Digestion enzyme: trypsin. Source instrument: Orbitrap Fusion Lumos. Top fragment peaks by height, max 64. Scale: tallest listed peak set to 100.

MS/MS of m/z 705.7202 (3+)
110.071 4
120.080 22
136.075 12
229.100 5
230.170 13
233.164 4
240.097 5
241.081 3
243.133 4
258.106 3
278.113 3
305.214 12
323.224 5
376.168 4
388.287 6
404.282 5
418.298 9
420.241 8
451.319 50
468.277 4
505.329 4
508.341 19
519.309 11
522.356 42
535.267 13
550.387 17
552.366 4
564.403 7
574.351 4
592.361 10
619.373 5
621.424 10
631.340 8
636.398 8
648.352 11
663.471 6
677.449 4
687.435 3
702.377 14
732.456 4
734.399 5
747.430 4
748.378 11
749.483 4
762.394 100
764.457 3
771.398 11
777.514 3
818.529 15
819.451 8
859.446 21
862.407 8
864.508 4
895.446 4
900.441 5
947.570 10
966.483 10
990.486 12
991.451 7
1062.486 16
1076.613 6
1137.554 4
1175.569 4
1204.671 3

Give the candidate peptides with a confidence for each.
* [TMTpro]-YYAC[Carbamidomethyl]EALYNIVK[TMTpro] (prob. 99%)

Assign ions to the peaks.
136.075 (imm(Y)), 305.214 (whole tag), 451.319 (y1), 468.277 (b1), 550.387 (y2), 631.340 (b2), 663.471 (y3), 702.377 (b3), 734.399 (y10-NH3++), 777.514 (y4), 862.407 (b4), 991.451 (b5), 1062.486 (b6), 1175.569 (b7)
Likely co-fragmented peptide: [TMTpro]-ISSLLEEQFQQGK[TMTpro] (3+, m/z 705.74): 505.329 (b2), 508.341 (y2), 592.361 (b3), 636.398 (y3), 764.457 (y4), 818.529 (b5), 947.570 (b6), 1076.613 (b7), 1204.671 (b8)